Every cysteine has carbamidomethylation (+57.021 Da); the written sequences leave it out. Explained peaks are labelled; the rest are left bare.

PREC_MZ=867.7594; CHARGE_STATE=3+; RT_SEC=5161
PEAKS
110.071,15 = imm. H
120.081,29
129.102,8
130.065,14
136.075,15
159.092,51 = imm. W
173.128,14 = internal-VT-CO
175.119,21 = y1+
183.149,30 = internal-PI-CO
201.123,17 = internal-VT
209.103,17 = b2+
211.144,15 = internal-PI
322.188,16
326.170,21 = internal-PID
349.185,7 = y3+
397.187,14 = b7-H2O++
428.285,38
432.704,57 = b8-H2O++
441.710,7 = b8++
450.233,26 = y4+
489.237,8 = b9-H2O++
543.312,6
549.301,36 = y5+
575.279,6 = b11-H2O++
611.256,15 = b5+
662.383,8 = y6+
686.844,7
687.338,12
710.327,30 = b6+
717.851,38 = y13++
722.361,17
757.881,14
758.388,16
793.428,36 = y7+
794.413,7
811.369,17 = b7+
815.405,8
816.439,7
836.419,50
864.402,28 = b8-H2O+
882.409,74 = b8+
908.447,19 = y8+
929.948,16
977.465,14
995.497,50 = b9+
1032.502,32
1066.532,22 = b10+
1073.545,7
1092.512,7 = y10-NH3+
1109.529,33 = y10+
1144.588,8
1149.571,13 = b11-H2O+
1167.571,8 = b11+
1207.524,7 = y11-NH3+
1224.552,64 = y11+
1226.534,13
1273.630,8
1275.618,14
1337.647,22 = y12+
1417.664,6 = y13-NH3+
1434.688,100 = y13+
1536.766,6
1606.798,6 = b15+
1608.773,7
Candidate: AHTDWVTAIATPIDNSDMIVTSSR
Est. probability: 99%
Not ruled out: none
PTMs: none; Molecular formula: C111H177N31O39S; Intensity explained: 71%; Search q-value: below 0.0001

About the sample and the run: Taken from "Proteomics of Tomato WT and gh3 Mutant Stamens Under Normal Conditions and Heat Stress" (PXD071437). Sample from Solanum lycopersicum. Sample details: strain: Micro-Tom; material: stamens from 10 mm floral buds. Digestion enzyme: trypsin. Data acquired on Q Exactive.